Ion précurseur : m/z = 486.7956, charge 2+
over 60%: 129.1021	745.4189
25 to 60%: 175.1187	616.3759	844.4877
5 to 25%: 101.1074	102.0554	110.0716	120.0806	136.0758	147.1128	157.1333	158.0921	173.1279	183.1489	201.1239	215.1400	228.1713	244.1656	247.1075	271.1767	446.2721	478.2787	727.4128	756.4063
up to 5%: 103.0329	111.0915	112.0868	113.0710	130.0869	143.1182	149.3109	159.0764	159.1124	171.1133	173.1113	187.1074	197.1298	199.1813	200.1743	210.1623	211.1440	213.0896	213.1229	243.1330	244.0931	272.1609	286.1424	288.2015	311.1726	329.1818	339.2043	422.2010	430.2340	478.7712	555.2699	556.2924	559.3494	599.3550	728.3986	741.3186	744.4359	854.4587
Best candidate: KVEGISALR, probability 0.99
Formula: C42H77N13O13 | Calculated mass: 971.5764 Da | Mass error: +0.3 ppm | Explained intensity: 58% | From protein: DNA gyrase subunit A (gyrA, A0ABR9Z2P9) | Observed mass: 971.577 Da
Assigned peaks: 175.1187 is y1 | 288.2015 is y2 | 446.2721 is y4 | 559.3494 is y5 | 616.3759 is y6 | 745.4189 is y7 | 844.4877 is y8 | 228.1713 is b2 | 158.0921 is y1-NH3 | 271.1767 is y2-NH3 | 599.3550 is y6-NH3 | 727.4128 is y7-H2O | 728.3986 is y7-NH3 | 210.1623 is b2-H2O | 211.1440 is b2-NH3 | 339.2043 is b3-H2O | 101.1074 is a1 | 200.1743 is a2 | 478.2787 is precursor-NH3++ | 143.1182 is internal-GI-CO | 159.0764 is internal-SA | 171.1133 is internal-GI | 173.1279 is internal-IS-CO | 201.1239 is internal-IS | 272.1609 is internal-ISA | 329.1818 is internal-GISA | 102.0554 is E immonium | 112.0868 is R-NH3 immonium

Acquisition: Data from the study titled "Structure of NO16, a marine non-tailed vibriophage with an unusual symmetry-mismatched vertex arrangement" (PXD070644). The study's record names Vibrio anguillarum and Elsinorevirus NO16. Purified virions were digested with trypsin on S-Trap; a 60 kDa gel band was digested in-gel with trypsin. NanoLC on a C18 column, 47 min gradient, Orbitrap Exploris 240, DDA top 20, HCD, positive mode. enzyme=trypsin. Run on Orbitrap Exploris 240, fragmented with HCD.